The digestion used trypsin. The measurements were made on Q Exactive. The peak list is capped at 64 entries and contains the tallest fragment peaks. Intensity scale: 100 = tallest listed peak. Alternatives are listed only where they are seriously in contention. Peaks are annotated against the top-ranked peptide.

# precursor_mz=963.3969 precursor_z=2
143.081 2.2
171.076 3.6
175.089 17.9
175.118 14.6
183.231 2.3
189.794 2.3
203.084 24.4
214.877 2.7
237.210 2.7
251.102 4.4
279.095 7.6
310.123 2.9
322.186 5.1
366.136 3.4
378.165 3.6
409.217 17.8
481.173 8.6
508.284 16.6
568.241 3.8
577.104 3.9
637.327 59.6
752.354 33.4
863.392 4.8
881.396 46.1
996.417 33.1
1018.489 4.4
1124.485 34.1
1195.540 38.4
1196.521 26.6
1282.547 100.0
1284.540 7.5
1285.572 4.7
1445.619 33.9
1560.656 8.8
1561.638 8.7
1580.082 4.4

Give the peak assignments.
175.089: a2; 175.118: y1; 203.084: b2; 251.102: internal YS; 279.095: internal YD; 322.186: y2; 409.217: y3; 481.173: b4; 508.284: y4; 637.327: y5; 752.354: y6; 863.392: y7-H2O; 881.396: y7; 996.417: y8; 1124.485: y9; 1282.547: y11; 1445.619: y12

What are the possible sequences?
1. AMYDYSAQDEDEVSFR - 99%

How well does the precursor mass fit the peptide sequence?
Against the calculated m/z of 963.3965, the error is +0.4 ppm.

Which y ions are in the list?
y1, y2, y3, y4, y5, y6, y7, y8, y9, y11 and y12.

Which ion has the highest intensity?
It is y11 at m/z 1282.547: the last 11 residues (SAQDEDEVSFR), charge 1+.